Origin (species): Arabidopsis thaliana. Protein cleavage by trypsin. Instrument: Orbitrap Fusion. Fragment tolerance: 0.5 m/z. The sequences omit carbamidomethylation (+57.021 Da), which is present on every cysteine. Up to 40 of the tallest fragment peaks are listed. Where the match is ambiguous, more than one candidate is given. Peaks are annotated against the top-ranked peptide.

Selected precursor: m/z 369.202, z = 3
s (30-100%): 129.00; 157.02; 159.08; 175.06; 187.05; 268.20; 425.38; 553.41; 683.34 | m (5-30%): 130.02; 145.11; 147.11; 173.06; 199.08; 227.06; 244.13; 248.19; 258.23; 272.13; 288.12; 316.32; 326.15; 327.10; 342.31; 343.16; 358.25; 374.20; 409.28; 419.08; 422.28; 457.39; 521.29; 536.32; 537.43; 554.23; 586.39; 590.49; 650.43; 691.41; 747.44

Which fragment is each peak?
129.00 y1-H2O
147.11 y1
159.08 a2
187.05 b2
258.23 b3 or y2-NH3
326.15 y5++
343.16 b7++
374.20 y6++
422.28 y3
521.29 y4
650.43 y5
747.44 y6

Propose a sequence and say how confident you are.
1) SVATPEVM[Oxidation]KK, 99%

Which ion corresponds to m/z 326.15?
It is y5++ at m/z 326.15: the last 5 residues (EVMKK), charge 2+.

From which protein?
Glycosyl hydrolase family protein (BGLC1, A0A1P8BG25), residues 137 to 146; number of other genes with the same peptide: 1.